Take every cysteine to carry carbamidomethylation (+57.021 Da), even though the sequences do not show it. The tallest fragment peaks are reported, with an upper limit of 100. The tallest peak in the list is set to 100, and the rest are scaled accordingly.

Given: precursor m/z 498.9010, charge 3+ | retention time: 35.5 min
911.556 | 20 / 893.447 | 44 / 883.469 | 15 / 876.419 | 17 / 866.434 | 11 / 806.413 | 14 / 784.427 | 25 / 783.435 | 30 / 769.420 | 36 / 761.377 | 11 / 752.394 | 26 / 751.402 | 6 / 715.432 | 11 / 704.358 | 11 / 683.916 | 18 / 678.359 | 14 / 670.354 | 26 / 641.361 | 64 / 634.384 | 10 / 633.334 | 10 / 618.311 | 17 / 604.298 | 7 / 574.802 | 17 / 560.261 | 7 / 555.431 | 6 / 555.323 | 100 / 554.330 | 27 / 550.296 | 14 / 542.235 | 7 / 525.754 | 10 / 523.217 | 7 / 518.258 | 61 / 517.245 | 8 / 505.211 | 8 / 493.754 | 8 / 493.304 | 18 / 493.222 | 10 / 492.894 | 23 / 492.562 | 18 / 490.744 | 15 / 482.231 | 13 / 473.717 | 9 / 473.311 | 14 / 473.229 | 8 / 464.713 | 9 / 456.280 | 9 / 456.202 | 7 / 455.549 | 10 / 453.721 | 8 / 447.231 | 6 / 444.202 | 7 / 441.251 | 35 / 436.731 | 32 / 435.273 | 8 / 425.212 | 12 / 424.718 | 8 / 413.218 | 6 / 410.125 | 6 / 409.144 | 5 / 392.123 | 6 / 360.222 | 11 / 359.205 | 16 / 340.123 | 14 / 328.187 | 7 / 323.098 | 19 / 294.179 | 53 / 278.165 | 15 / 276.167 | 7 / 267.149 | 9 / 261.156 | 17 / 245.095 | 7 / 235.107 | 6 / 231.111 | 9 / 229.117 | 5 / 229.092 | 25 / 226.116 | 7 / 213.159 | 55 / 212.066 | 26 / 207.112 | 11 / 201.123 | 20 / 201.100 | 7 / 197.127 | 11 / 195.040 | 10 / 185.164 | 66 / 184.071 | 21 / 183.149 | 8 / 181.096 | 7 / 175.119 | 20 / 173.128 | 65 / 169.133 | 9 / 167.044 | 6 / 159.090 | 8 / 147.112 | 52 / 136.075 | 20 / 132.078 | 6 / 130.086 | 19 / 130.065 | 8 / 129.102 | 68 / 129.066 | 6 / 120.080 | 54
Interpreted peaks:
  175.119 y1
  435.273 y3
  550.296 y4
  678.359 y5
  806.413 y6
  525.754 y8++
  201.123 b2
  493.754 y8-CH4SO++
  517.245 y8-NH3++
  173.128 a2
  492.894 precursor-H2O+++
  493.222 precursor-NH3+++
  120.080 Imm-F
Assignment: SLEDPM[Oxidation]QQDFIR
Confidence in the match: high
Alternatives: none
Mods: oxidation on M6
Molecular formula: C63H99N17O23S
Theoretical neutral mass: 1493.6820 Da
Mass error: -0.6 ppm
Backbone bonds with an ion: 7 of 11
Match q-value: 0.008
Order taken from the database: S1-L2, E3-D4, P5-M6, F10-I11

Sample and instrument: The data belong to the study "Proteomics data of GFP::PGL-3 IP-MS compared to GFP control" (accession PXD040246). The biological material was derived from Caenorhabditis elegans. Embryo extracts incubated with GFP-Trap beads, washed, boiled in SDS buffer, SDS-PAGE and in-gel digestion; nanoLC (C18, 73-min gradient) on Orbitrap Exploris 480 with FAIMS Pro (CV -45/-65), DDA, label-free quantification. Experimental condition: material: embryos; treatment: heat stress (26 °C); extract: GFP-Trap immunoprecipitation. Proteolytic enzyme: trypsin. Acquired on Orbitrap Exploris 480 with HCD.